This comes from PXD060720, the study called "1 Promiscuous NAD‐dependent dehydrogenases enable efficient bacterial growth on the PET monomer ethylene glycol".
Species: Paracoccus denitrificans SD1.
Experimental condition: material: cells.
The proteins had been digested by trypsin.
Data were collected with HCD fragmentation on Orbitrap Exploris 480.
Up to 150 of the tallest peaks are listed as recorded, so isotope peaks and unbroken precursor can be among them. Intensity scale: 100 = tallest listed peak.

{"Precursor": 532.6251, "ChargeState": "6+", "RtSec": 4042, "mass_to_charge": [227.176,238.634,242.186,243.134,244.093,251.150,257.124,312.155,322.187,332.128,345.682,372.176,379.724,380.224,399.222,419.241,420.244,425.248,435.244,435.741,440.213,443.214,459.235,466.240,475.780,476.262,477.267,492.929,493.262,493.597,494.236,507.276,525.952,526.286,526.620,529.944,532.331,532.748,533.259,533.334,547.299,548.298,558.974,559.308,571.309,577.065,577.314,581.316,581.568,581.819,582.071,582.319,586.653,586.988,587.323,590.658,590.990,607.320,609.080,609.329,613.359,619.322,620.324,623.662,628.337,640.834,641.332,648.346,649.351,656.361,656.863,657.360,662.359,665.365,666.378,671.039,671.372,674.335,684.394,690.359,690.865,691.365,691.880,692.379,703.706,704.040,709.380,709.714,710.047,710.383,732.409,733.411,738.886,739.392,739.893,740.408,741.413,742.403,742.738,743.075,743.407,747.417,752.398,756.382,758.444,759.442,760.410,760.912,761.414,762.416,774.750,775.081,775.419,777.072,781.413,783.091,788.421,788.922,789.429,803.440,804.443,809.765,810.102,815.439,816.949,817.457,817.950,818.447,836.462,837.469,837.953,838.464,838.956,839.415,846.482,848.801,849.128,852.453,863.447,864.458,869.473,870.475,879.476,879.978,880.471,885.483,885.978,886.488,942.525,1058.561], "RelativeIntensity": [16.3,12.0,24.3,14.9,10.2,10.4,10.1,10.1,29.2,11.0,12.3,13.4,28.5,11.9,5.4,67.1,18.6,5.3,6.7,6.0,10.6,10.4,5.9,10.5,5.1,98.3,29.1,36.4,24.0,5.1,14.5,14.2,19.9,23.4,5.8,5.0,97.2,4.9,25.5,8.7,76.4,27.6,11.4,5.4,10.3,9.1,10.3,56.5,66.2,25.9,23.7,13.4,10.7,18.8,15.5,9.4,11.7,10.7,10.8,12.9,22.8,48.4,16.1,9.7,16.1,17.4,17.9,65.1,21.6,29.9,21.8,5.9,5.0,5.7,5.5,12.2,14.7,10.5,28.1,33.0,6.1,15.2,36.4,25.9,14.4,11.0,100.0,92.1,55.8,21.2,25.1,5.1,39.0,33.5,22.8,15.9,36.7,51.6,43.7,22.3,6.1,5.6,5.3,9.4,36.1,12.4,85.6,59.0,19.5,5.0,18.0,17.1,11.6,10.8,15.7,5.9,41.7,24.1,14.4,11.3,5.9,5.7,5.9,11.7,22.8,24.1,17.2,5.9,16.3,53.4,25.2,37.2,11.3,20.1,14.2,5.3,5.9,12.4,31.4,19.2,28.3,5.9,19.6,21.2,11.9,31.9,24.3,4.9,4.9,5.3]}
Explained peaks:
| m/z | ion |
|---|---|
| 322.187 | y(2) |
| 419.241 | y(3) |
| 476.262 | y(4) |
| 238.634 | y(4)^2+ |
| 547.299 | y(5) |
| 648.346 | y(6) |
| 747.417 | y(7) |
| 846.482 | y(8) |
| 1058.561 | y(10) |
| 656.361 | y(12)^2+ |
| 691.880 | y(13)^2+ |
| 760.410 | y(14)^2+ |
| 507.276 | y(14)^3+ |
| 816.949 | y(15)^2+ |
| 885.483 | y(16)^2+ |
| 590.658 | y(16)^3+ |
| 671.039 | y(18)^3+ |
| 709.380 | y(19)^3+ |
| 742.403 | y(20)^3+ |
| 774.750 | y(21)^3+ |
| 242.186 | b(2) |
| 613.359 | b(5) |
| 684.394 | b(6) |
| 741.413 | b(7) |
| 869.473 | b(8) |
| 435.244 | b(8)^2+ |
| 836.462 | b(15)^2+ |
| 815.439 | b(22)^3+ |
| 459.235 | y(4)-NH3 |
| 666.378 | b(6)-H2O |
| 852.453 | b(8)-NH3 |
| 243.134 | int(LE) |
| 244.093 | int(DQ) |
| 251.150 | int(LH) |
| 257.124 | int(AGQ) |
| 312.155 | int(PVD) |
| 372.176 | int(LEE) |
| 440.213 | int(QPVD) |
| 443.214 | int(LEEA) |
| 466.240 | int(PRPD) |
| 494.236 | int(DQLH) |
| 690.359 | int(PVDQLH) |
| 420.244 | y(3) iso1 |
| 477.267 | y(4) iso1 |
| 548.298 | y(5) iso1 |
| 590.990 | y(16)^3+ iso1 |
| 649.351 | y(6) iso1 |
| 656.863 | y(12)^2+ iso1 |
| 657.360 | y(12)^2+ iso2 |
| 671.372 | y(18)^3+ iso1 |
| 691.365 | int(PVDQLH) iso1 |
| 692.379 | y(13)^2+ iso1 |
| 709.714 | y(19)^3+ iso1 |
| 710.047 | y(19)^3+ iso2 |
| 710.383 | y(19)^3+ iso3 |
| 742.738 | y(20)^3+ iso1 |
| 743.075 | y(20)^3+ iso2 |
| 743.407 | y(20)^3+ iso3 |
| 760.912 | y(14)^2+ iso1 |
| 761.414 | y(14)^2+ iso2 |
| 775.081 | y(21)^3+ iso1 |
| 775.419 | y(21)^3+ iso2 |
| 817.457 | y(15)^2+ iso1 |
| 870.475 | b(8) iso1 |
| 885.978 | y(16)^2+ iso1 |
Proposed peptide: LKLEEAGQPVDQLHIHAPRPDVVTAGPFR
ID confidence: 99%
Mods: none; Chemical formula: C143H228N42O41; Monoisotopic mass: 3189.7047 Da; Intensity explained: 54%; Backbone bonds with an ion: 21 of 28; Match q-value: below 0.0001; Protein's organism: Paracoccus denitrificans; Order taken from the database: L1-K2, L3-E5, Q12-L13, P18-R19, P20-D21, F28-R29
Likely interfering peptide: AEMLAELMR [z=2] - b(3) 332.128, y(5) 619.322, y(6) 732.409, y(7) 863.447